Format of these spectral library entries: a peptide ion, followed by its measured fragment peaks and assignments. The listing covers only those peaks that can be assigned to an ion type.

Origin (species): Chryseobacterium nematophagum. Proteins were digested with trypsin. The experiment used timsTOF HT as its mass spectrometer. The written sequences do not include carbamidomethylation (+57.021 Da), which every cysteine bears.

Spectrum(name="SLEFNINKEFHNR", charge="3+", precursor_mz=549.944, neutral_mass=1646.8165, peak_mz=np.array([289.162, 330.164, 415.725, 472.738, 529.277, 573.294, 651.321, 702.338, 724.352, 830.422, 926.455, 944.474, 1171.605, 1318.673, 1429.699, 1447.716, 1560.798]), intensity=np.array([58, 75, 58, 87, 108, 235, 151, 314, 551, 56, 59, 184, 479, 790, 611, 1000, 141]), ann=["y2", "b3", "y6++", "y7++", "y8++", "y4", "y10-NH3++", "y5", "y11++", "y6", "y7-H2O", "y7", "y9", "y10", "y11-H2O", "y11", "y12"])
Posterior probability: 0.99

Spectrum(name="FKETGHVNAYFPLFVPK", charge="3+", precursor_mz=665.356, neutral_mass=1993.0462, peak_mz=np.array([244.170, 400.211, 647.814, 700.341, 700.442, 752.891, 799.403, 826.419, 847.508, 1718.907]), intensity=np.array([229, 384, 707, 821, 1000, 345, 425, 414, 539, 475]), ann=["y2", "b7++", "b11++", "b6", "y6", "b13++", "b7", "b14++", "y7", "y15"])
Posterior probability: 0.99

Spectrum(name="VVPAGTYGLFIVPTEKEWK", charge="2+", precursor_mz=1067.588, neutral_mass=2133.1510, peak_mz=np.array([333.188, 367.233, 462.240, 590.330, 688.369, 745.399, 820.417, 858.478, 917.473, 1016.550, 1118.628, 1129.619, 1217.696, 1276.691, 1446.823, 1918.029, 1936.026, 2035.086, 2134.164]), intensity=np.array([18, 13, 16, 15, 31, 11, 12, 33, 169, 31, 27, 40, 28, 46, 36, 34, 714, 31, 1000]), ann=["y2", "b4", "y3", "y4", "b7", "b8", "y6", "b9", "y7", "y8", "b11", "y9", "b12", "y10", "y12", "y17-H2O", "y17", "y18", "precursor"])
Posterior probability: 0.99